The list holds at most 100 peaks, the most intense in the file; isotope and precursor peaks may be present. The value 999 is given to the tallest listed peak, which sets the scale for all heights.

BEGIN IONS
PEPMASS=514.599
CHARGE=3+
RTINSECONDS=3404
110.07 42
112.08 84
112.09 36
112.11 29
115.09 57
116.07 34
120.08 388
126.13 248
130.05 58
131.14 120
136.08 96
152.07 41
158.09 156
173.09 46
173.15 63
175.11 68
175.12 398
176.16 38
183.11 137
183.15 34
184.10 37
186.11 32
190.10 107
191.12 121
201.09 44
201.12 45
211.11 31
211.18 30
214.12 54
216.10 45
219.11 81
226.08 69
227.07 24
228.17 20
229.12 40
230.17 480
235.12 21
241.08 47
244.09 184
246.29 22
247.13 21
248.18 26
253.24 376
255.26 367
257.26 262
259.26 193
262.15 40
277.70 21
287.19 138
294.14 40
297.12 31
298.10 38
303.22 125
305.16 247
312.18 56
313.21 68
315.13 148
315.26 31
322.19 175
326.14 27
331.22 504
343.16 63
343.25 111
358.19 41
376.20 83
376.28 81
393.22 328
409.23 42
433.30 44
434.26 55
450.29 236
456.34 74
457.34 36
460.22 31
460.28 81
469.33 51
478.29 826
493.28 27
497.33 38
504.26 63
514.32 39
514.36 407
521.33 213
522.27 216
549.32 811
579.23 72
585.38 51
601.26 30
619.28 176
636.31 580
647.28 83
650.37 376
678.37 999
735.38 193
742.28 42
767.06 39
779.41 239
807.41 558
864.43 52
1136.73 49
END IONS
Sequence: (+229.16)-TFAEEVNEAFR (confident)
Elemental formula: C66[13C]4H105N16[15N]O22; Calculated monoisotopic mass: 1540.7725 Da; Matched intensity: 70%; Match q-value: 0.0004
Fragment ions: 175.12 = y1 | 322.19 = y2 | 393.22 = y3 | 522.27 = y4 | 636.31 = y5 | 735.38 = y6 | 864.43 = y7 | 331.22 = b1 | 478.29 = b2 | 549.32 = b3 | 678.37 = b4 | 807.41 = b5 | 158.09 = y1-NH3 | 305.16 = y2-NH3 | 376.20 = y3-NH3 | 504.26 = y4-H2O | 619.28 = y5-NH3 | 460.28 = b2-H2O | 303.22 = a1 | 450.29 = a2 | 521.33 = a3 | 650.37 = a4 | 779.41 = a5 | 173.09 = int(AE-CO) | 191.12 = int(FA-CO) | 201.09 = int(AE) | 201.12 = int(EV-CO) | 211.11 = int(EV-H2O) | 214.12 = int(VN) | 216.10 = int(NE-CO) | 219.11 = int(FA) | 226.08 = int(NE-H2O) | 229.12 = int(EV) | 244.09 = int(NE) | 297.12 = int(NEA-H2O) | 315.13 = int(NEA) | 343.16 = int(EVN) | 112.09 = immonium R-NH3 | 120.08 = immonium F | 230.17 = whole tag | 126.13 = tag reporter | 131.14 = tag reporter

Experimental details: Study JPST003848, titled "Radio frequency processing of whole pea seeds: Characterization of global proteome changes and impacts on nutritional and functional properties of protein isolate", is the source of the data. Organism of origin: Lathyrus oleraceus subsp. oleraceus. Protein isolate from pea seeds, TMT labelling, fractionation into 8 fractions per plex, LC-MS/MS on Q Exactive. The sample: material: seed protein isolate. Protease: trypsin. The spectra were recorded on Q Exactive.